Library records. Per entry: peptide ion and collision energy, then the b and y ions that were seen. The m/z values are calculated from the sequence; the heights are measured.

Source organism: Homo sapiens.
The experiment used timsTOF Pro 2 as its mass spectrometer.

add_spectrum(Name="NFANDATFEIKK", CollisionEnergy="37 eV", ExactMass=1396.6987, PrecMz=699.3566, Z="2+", peakList=[
    (262.119, 40, "b2"),
    (333.156, 78, "b3"),
    (664.403, 81, "y5"),
    (765.451, 50, "y6"),
    (836.488, 49, "y7"),
    (881.379, 20, "b8"),
    (951.515, 43, "y8"),
    (1065.557, 100, "y9"),
    (1136.595, 69, "y10")
])

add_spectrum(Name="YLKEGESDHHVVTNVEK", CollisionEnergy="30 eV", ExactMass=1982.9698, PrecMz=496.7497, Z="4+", peakList=[
    (276.155, 49, "y2"),
    (375.224, 55, "y3"),
    (405.250, 45, "b3"),
    (463.259, 76, "y8^2+"),
    (534.292, 21, "b4"),
    (590.314, 53, "y5"),
    (591.314, 25, "b5"),
    (632.818, 68, "y11^2+"),
    (648.304, 60, "b11^2+"),
    (689.383, 100, "y6"),
    (720.356, 61, "b6"),
    (725.850, 62, "y13^2+"),
    (788.451, 70, "y7"),
    (790.371, 29, "y14^2+"),
    (1059.474, 78, "b9")
])

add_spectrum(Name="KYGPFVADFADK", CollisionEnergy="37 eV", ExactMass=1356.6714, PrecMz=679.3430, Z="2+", peakList=[
    (480.245, 100, "y4"),
    (595.272, 90, "y5"),
    (692.377, 84, "b6"),
    (878.441, 85, "b8"),
    (1009.499, 52, "y9"),
    (1025.509, 20, "b9"),
    (1066.520, 45, "y10"),
    (1211.573, 63, "b11")
])

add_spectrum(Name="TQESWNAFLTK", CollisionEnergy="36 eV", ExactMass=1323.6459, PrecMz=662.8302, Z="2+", peakList=[
    (361.245, 37, "y3"),
    (508.313, 45, "y4"),
    (879.472, 100, "y7"),
    (966.504, 66, "y8"),
    (1095.547, 16, "y9")
])

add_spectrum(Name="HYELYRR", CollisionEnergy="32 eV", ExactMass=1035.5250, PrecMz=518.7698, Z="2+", peakList=[
    (301.130, 100, "b2"),
    (494.283, 86, "y3"),
    (543.256, 87, "b4"),
    (607.367, 57, "y4"),
    (706.320, 49, "b5"),
    (736.410, 76, "y5"),
    (862.421, 48, "b6"),
    (899.473, 53, "y6")
])

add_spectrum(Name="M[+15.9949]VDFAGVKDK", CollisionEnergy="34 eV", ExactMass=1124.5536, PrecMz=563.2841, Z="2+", peakList=[
    (247.111, 45, "b2"),
    (262.140, 57, "y2"),
    (362.138, 77, "b3"),
    (390.235, 100, "y3"),
    (489.303, 75, "y4"),
    (546.325, 47, "y5"),
    (617.362, 58, "y6"),
    (637.265, 41, "b6"),
    (736.333, 15, "b7"),
    (764.430, 67, "y7"),
    (879.457, 91, "y8"),
    (978.525, 47, "y9"),
    (979.455, 36, "b9")
])

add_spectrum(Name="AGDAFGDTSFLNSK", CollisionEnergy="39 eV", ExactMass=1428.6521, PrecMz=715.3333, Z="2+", peakList=[
    (244.093, 32, "b3"),
    (315.130, 22, "b4"),
    (348.188, 40, "y3"),
    (461.272, 71, "y4"),
    (462.198, 44, "b5"),
    (519.220, 16, "b6"),
    (608.340, 35, "y5"),
    (634.247, 21, "b7"),
    (695.372, 22, "y6"),
    (735.294, 22, "b8"),
    (796.420, 40, "y7"),
    (822.326, 24, "b9"),
    (911.447, 19, "y8"),
    (968.468, 100, "y9"),
    (969.395, 20, "b10"),
    (1115.537, 39, "y10"),
    (1186.574, 14, "y11"),
    (1196.522, 18, "b12"),
    (1301.601, 7, "y12"),
    (1358.622, 16, "y13")
])